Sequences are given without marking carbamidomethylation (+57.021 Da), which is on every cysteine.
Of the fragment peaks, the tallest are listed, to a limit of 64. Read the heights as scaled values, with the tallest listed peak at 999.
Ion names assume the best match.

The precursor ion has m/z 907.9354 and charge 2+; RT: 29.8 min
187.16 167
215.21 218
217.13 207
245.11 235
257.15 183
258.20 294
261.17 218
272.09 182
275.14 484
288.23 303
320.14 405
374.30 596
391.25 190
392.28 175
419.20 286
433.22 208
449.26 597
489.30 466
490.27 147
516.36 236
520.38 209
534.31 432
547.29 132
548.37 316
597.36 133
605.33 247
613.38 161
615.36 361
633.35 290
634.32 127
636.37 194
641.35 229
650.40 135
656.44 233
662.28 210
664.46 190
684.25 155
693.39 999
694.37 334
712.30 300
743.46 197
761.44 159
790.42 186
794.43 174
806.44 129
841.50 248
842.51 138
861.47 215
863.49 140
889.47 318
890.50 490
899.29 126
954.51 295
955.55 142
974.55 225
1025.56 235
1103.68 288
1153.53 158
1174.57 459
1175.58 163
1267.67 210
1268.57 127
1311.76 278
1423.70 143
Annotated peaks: 449.26 = y4; 374.30 = y3-H2O; 1174.57 = y11; 548.37 = y5; 712.30 = b6; 954.51 = b8; 1103.68 = y10; 1311.76 = y12; 841.50 = b7; 245.11 = b2; 1025.56 = b9; 656.44 = y12++; 641.35 = b5; 974.55 = y9; 261.17 = y2; 861.47 = y8; 662.28 = y6; 1267.67 = b11; 217.13 = a2; 790.42 = y7; 1175.58 = y11 isotope; 613.38 = a5; 1153.53 = b10; 684.25 = a6 or b12++; 1423.70 = b13; 955.55 = b8 isotope; 842.51 = b7 isotope; 1268.57 = b11 isotope; 899.29 = prec-H2O++
Putative peptide: MLMQHAELAQNVGMNK
Confidence in the match: secure
Other possibilities: none found
Monoisotopic mass: 1813.8637 Da
Error: -4.1 ppm
Matched intensity: 43%
Neutral mass: 1813.856 Da
Order not shown by the fragments: M1-L2, M3-Q4, N15-K16

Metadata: Experimental condition: organism: enrichment culture (Acetobacterium wieringae and Comamonas sp.); material: cells; medium: H2/bicarbonate minimal medium; treatment: isoprene; time: 10 days. enzyme=trypsin. Instrument: Orbitrap Fusion Lumos (fragmentation by HCD). MS2 resolution: low (0.5 m/z tolerance).